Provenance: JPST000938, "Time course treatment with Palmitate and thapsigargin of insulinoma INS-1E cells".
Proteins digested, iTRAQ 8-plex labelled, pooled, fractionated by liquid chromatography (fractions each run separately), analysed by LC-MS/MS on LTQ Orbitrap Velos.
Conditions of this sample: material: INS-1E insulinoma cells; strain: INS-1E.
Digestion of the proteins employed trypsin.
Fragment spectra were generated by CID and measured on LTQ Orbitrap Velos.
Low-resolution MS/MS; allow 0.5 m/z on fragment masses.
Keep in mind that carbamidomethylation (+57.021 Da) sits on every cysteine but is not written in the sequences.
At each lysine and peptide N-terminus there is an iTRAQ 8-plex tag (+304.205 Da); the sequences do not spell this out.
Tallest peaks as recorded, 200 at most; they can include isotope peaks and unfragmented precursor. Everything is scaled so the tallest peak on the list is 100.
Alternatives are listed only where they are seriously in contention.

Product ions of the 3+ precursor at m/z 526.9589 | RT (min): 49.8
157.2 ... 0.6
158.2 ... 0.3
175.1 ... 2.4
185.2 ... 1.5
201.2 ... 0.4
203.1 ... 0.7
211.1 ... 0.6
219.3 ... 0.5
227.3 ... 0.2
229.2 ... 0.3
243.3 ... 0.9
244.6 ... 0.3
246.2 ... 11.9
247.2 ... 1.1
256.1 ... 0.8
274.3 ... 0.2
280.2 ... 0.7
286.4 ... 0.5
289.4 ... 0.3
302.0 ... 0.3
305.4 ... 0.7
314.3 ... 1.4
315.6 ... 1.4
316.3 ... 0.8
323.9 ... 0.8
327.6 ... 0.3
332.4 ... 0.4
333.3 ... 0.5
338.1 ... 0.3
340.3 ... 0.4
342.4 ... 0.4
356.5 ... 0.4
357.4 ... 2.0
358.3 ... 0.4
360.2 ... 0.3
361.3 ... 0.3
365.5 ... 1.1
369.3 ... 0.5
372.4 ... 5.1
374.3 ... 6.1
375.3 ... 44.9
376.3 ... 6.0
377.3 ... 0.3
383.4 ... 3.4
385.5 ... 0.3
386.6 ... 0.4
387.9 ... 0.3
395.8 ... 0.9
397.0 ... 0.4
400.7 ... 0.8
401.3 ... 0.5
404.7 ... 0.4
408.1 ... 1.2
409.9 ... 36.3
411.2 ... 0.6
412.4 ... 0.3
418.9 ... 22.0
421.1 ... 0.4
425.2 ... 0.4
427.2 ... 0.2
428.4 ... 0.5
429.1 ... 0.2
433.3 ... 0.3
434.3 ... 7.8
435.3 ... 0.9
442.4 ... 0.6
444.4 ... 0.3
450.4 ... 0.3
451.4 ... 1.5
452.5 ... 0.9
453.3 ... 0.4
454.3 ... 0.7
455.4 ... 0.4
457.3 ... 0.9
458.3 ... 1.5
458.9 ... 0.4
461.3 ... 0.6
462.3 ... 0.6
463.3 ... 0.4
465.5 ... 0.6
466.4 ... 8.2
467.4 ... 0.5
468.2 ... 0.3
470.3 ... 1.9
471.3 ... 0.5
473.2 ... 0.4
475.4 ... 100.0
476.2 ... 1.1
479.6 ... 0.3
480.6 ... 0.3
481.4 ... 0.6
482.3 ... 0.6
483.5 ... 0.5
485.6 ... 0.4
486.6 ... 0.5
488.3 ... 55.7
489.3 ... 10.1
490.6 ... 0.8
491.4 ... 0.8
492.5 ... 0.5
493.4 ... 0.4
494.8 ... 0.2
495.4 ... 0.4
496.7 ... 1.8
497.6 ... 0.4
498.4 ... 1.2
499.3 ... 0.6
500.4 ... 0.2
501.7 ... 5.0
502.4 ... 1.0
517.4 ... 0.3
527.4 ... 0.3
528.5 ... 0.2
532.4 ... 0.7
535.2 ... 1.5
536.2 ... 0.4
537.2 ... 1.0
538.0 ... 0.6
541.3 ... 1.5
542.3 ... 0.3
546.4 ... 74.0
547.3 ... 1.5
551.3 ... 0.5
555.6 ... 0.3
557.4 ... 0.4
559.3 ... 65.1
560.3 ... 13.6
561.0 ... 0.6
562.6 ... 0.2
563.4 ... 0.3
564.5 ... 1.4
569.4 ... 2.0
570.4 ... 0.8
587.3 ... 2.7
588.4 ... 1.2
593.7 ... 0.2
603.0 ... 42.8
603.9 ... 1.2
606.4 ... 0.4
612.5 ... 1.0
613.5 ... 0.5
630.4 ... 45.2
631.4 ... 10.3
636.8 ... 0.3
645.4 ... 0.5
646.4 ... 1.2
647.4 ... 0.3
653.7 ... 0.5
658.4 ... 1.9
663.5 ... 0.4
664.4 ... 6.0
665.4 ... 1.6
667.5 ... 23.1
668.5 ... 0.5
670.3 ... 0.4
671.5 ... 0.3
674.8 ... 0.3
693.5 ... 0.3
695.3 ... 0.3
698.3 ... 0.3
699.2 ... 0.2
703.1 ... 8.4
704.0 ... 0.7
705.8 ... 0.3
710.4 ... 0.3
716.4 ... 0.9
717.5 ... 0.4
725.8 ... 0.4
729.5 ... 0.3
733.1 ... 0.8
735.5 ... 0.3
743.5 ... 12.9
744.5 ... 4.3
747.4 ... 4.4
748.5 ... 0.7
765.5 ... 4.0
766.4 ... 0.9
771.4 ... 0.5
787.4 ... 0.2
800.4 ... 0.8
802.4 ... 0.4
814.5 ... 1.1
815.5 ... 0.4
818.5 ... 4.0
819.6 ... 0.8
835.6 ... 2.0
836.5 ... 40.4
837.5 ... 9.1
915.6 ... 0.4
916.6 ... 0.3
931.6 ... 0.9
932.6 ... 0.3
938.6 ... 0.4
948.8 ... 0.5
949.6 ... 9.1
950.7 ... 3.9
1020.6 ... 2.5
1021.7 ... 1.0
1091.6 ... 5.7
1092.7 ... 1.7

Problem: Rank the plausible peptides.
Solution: ETETALAALEAR [0.99]

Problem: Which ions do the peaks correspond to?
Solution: y1 = 175.1, y2 = 246.2, y3-H2O = 357.4, y3-H2O 13C = 358.3, y7²⁺ = 372.4, y3 = 375.3, y3 13C = 376.3, b5²⁺ = 418.9, b1 = 434.3, b1 13C = 435.3, b6-H2O²⁺ = 466.4, b6²⁺ = 475.4, y4 = 488.3, y4 13C = 489.3, b7-H2O²⁺ = 501.7, b8²⁺ = 546.4, y5 = 559.3, y5 13C = 560.3, b9²⁺ = 603.0, y6 = 630.4, y6 13C = 631.4, b3 = 664.4, b3 13C = 665.4, b10²⁺ = 667.5, b11²⁺ = 703.1, y7 = 743.5, y7 13C = 744.5, b4-H2O = 747.4, b4-H2O 13C = 748.5, b4 = 765.5, b4 13C = 766.4, b5-H2O = 818.5, b5-H2O 13C = 819.6, b5 = 836.5, b5 13C = 837.5, b6 = 949.6, b6 13C = 950.7, b7 = 1020.6, b7 13C = 1021.7, b8 = 1091.6, b8 13C = 1092.7